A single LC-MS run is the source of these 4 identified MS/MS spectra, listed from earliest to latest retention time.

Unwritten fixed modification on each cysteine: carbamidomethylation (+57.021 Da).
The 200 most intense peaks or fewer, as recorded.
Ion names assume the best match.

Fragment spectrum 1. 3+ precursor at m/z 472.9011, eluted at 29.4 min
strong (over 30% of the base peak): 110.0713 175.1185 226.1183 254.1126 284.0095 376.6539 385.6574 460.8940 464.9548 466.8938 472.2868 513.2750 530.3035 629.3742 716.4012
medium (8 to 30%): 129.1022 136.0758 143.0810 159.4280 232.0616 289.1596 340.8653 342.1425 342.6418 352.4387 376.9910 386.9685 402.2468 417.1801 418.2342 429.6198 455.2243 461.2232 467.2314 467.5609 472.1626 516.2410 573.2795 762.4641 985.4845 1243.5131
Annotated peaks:
y1 +R: 175.12
y2 +N: 289.16
y3 +I: 402.25
y4 +Q: 530.30
y5 +V: 629.37
y6 +S: 716.40
y9++ +YEH: 573.28
y4-NH3: 513.28
y7-H2O++: 418.23
b2-H2O: 254.11
b3-H2O: 417.18
b5-H2O++: 342.14
b6-H2O++: 385.66
parent-H2O+++: 466.89
immonium H: 110.07
immonium Y: 136.08
b5-H2O++ M+1: 342.64
parent-H2O+++ M+1: 467.23
Peptide: [Acetyl]-TQYEHSVQINR
Estimated confidence: 0.99
Share of listed intensity explained: 54%

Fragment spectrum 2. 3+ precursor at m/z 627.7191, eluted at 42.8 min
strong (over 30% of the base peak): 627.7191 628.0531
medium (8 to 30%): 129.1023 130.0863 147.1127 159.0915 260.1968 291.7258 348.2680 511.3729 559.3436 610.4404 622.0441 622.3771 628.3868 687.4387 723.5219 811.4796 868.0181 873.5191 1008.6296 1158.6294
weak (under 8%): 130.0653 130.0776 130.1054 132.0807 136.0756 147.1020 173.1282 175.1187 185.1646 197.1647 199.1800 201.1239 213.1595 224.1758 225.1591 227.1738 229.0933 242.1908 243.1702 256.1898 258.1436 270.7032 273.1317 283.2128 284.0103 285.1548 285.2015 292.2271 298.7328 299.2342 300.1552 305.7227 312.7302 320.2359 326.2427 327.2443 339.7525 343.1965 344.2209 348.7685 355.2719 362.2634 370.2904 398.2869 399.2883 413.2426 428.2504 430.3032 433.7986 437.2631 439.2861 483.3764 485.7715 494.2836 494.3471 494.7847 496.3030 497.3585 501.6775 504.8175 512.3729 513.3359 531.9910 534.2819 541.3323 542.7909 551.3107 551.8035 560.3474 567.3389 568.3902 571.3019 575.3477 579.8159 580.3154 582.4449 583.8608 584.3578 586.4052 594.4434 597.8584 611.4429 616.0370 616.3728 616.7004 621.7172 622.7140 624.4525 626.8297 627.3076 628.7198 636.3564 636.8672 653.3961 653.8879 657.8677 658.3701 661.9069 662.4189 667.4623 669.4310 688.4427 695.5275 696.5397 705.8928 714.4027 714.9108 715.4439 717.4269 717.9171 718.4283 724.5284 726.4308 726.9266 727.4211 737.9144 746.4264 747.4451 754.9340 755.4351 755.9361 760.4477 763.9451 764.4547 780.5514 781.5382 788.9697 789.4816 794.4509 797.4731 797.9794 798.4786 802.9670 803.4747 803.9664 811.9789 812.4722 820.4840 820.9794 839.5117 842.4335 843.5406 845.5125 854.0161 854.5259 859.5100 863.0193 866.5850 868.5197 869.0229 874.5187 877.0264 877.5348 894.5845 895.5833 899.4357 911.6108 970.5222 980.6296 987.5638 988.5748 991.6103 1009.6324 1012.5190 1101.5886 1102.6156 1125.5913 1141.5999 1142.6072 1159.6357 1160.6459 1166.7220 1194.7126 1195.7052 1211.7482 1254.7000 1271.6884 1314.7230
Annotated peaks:
y1 +K: 147.11
y2 +L: 260.20
y4 +GL: 430.30
y5 +E: 559.34
y6 +K: 687.44
y6++: 344.22
y7 +W: 873.52
y7++: 437.26
y8 +N: 987.56
y8++: 494.28
y9 +N: 1101.59
y9++: 551.31
y10 +G: 1158.63
y10++: 579.82
y11++ +L: 636.36
y15++: 863.02
b2 +RK: 285.20
b3 +I: 398.29
b4 +I: 511.37
b4++: 256.19
b5 +V: 610.44
b5++: 305.72
b6 +L: 723.52
b6++: 362.26
b7 +G: 780.55
b8 +N: 894.58
b9 +N: 1008.63
b9++: 504.82
b10 +W: 1194.71
b10++: 597.86
b11++ +K: 661.91
b12++ +E: 726.43
b13++ +G: 754.93
b14++ +L: 811.48
b15++ +L: 868.02
y1-H2O: 129.10
y1-NH3: 130.09
y2-NH3: 243.17
y3-H2O: 355.27
y5-H2O: 541.33
y6-H2O: 669.43
y8-NH3: 970.52
y8-NH3++: 485.77
y9-NH3++: 542.79
y10-NH3: 1141.60
y10-NH3++: 571.30
y11-NH3: 1254.70
y15-H2O++: 854.02
b4-NH3: 494.35
b8-NH3++: 439.29
b9-NH3: 991.61
b9-NH3++: 496.30
b11-NH3++: 653.40
b12-H2O++: 717.43
b12-NH3++: 717.92
b13-NH3++: 746.43
b14-NH3++: 802.97
b15-NH3++: 859.51
a3: 370.29
a4: 483.38
a5: 582.44
a6: 695.53
a9: 980.63
a10: 1166.72
parent-H2O+++: 621.72
parent-NH3+++: 622.04
parent+++: 627.72
IV-CO internal: 185.16
II-CO internal: 199.18
IV internal: 213.16
II internal: 227.17
NN internal: 229.09
KE internal: 258.14
LGN internal: 285.15
EGL internal: 300.16
IIV internal: 326.24
KEGL internal: 428.25
immonium W: 159.09
IIV internal M+1: 327.24
b3 M+1: 399.29
y8++ M+1: 494.78
b4 M+1: 512.37
y5 M+1: 560.35
y10++ M+1: 580.32
b5 M+1: 611.44
parent-NH3+++ M+1: 622.38
parent-NH3+++ M+2: 622.71
parent+++ M+1: 628.05
parent+++ M+2: 628.39
parent+++ M+3: 628.72
y6 M+1: 688.44
b6 M+1: 724.53
b12++ M+1: 726.93
b13++ M+1: 755.44
b13++ M+2: 755.94
b14-NH3++ M+1: 803.47
b14++ M+1: 811.98
b15++ M+1: 868.52
b15++ M+2: 869.02
y7 M+1: 874.52
b8 M+1: 895.58
y8 M+1: 988.57
b9 M+1: 1009.63
y10-NH3 M+1: 1142.61
y10 M+1: 1159.64
y10 M+2: 1160.65
Peptide: RKIIVLGNNWKEGLLK
Estimated confidence: 0.99
Share of listed intensity explained: 76%

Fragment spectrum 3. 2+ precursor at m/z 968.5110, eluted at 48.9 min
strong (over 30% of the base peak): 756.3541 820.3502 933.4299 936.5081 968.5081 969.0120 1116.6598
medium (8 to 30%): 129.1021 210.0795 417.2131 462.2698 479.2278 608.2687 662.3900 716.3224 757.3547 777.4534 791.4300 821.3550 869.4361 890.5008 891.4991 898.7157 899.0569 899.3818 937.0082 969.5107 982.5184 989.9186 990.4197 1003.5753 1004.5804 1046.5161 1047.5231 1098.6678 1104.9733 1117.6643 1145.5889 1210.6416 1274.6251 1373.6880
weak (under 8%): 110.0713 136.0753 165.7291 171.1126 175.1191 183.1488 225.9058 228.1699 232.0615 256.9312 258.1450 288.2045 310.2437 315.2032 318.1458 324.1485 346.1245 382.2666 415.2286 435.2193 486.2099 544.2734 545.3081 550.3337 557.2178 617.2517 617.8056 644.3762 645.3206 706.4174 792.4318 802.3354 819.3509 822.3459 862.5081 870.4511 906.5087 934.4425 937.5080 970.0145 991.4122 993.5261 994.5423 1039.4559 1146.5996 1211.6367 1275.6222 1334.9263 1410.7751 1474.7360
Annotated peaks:
y4: 479.23
y5 +E: 608.27
y7 +PD: 820.35
y8 +L: 933.43
y9 +L: 1046.52
y10 +V: 1145.59
y11 +E: 1274.63
y12 +V: 1373.69
y13 +T: 1474.74
b2 +KV: 228.17
b3 +S: 315.20
b4 +F: 462.27
b6 +TV: 662.39
b7 +E: 791.43
b8 +V: 890.50
b9 +L: 1003.58
b10 +L: 1116.66
y1-H2O: 129.10
y2-NH3: 258.15
y4-CH4SO: 415.23
y5-CH4SO: 544.27
y7-CH4SO: 756.35
y7-H2O: 802.34
y8-CH4SO: 869.44
y9-CH4SO: 982.52
b5-H2O: 545.31
b6-H2O: 644.38
b10-H2O: 1098.67
parent-CH4SO++: 936.51
parent++: 968.51
VSFT internal: 435.22
y7-CH4SO M+1: 757.35
b7 M+1: 792.43
y7 M+1: 821.36
b8 M+1: 891.50
parent-CH4SO++ M+1: 937.01
parent-CH4SO++ M+2: 937.51
parent++ M+1: 969.01
parent++ M+2: 969.51
parent++ M+3: 970.01
b9 M+1: 1004.58
y9 M+1: 1047.52
b10 M+1: 1117.66
y10 M+1: 1146.60
y11 M+1: 1275.62
Peptide: KVSFTVEVLLPDEGM[Oxidation]QK
Estimated confidence: 0.99
Share of listed intensity explained: 77%

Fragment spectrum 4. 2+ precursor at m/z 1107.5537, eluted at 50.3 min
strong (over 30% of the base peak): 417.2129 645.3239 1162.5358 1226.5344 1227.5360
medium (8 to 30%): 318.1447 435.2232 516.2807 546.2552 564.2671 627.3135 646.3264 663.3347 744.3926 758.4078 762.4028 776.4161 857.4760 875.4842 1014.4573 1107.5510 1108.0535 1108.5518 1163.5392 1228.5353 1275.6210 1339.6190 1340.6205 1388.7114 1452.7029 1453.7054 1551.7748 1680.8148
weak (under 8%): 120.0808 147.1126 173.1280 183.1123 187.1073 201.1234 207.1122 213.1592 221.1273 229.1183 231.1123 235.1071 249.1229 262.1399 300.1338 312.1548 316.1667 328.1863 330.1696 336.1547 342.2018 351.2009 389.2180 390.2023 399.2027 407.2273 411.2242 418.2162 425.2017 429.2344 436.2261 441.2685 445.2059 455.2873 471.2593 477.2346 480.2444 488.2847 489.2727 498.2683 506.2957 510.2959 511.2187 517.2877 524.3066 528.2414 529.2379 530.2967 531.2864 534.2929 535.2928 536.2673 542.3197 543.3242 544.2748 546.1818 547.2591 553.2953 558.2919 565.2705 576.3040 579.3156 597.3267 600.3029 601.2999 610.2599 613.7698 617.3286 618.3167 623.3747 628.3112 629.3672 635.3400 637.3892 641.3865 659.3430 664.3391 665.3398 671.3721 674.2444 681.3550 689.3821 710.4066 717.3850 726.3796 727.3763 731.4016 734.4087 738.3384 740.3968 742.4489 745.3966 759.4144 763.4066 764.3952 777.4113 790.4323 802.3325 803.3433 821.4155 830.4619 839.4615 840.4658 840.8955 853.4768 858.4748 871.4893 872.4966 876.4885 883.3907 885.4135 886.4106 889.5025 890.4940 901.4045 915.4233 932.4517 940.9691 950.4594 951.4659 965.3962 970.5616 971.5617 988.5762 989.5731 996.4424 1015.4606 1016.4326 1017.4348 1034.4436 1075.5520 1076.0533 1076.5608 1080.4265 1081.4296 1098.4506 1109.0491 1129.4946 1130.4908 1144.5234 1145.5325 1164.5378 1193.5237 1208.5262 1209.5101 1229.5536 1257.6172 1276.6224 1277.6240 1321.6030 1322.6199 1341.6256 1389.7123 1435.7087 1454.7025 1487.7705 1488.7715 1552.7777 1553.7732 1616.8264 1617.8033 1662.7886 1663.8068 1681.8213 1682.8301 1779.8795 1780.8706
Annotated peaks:
y1 +K: 147.11
y2 +D: 262.14
y3 +Y: 425.20
y4 +K: 553.30
y5 +Q: 681.36
y7 +GM[Oxidation]: 885.41
y8 +E: 1014.46
y9 +D: 1129.49
y10 +P: 1226.53
y10++: 613.77
y11 +L: 1339.62
y12 +L: 1452.70
y13 +V: 1551.77
y14 +E: 1680.81
y15 +V: 1779.88
y16++ +T: 940.97
b2 +VS: 187.11
b4 +FT: 435.22
b5 +V: 534.29
b6 +E: 663.33
b7 +V: 762.40
b8 +L: 875.48
b9 +L: 988.58
y4-NH3: 536.27
y6-CH4SO: 764.40
y7-CH4SO: 821.42
y8-CH4SO: 950.46
y8-H2O: 996.44
y10-CH4SO: 1162.54
y10-H2O: 1208.53
y10-NH3: 1209.51
y11-CH4SO: 1275.62
y11-H2O: 1321.60
y12-CH4SO: 1388.71
y13-CH4SO: 1487.77
y14-H2O: 1662.79
y16-NH3++: 932.45
b3-H2O: 316.17
b4-H2O: 417.21
b5-H2O: 516.28
b6-H2O: 645.32
b7-H2O: 744.39
b8-H2O: 857.48
b9-H2O: 970.56
a4: 407.23
a5: 506.30
a6: 635.34
a7: 734.41
parent-CH4SO++: 1075.55
parent++: 1107.55
TV-CO internal: 173.13
TV-H2O internal: 183.11
TV internal: 201.12
SF-CO internal: 207.11
VL internal: 213.16
FT-CO internal: 221.13
VE internal: 229.12
FT-H2O internal: 231.11
SF internal: 235.11
FT internal: 249.12
SFT-H2O internal: 318.14
VEV internal: 328.19
SFT internal: 336.15
EVL internal: 342.20
TVEV internal: 429.23
VEVL internal: 441.27
EVLL internal: 455.29
FTVE internal: 477.23
PDEGM[Oxidation]Q internal: 674.24
immonium F: 120.08
b4-H2O M+1: 418.22
b4 M+1: 436.23
b5-H2O M+1: 517.29
b5 M+1: 535.29
b6-H2O M+1: 646.33
b6 M+1: 664.34
b6 M+2: 665.34
b7-H2O M+1: 745.40
b7 M+1: 763.41
b8-H2O M+1: 858.47
b8 M+1: 876.49
y7 M+1: 886.41
y8-CH4SO M+1: 951.47
b9-H2O M+1: 971.56
b9 M+1: 989.57
y8 M+1: 1015.46
parent-CH4SO++ M+1: 1076.05
parent-CH4SO++ M+2: 1076.56
parent++ M+1: 1108.05
parent++ M+2: 1108.55
parent++ M+3: 1109.05
y9 M+1: 1130.49
y10-CH4SO M+1: 1163.54
y10-CH4SO M+2: 1164.54
y10 M+1: 1227.54
y10 M+2: 1228.54
y11-CH4SO M+1: 1276.62
y11-CH4SO M+2: 1277.62
y11 M+1: 1340.62
y11 M+2: 1341.63
y12-CH4SO M+1: 1389.71
y12 M+1: 1453.71
y12 M+2: 1454.70
y13-CH4SO M+1: 1488.77
y13 M+1: 1552.78
y13 M+2: 1553.77
y14 M+1: 1681.82
y14 M+2: 1682.83
y15 M+1: 1780.87
Peptide: VSFTVEVLLPDEGM[Oxidation]QKYDK
Estimated confidence: 0.99
Share of listed intensity explained: 75%

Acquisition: Organism of origin: Homo sapiens. Peptides were produced with trypsin as the protease. Fragmentation method: HCD.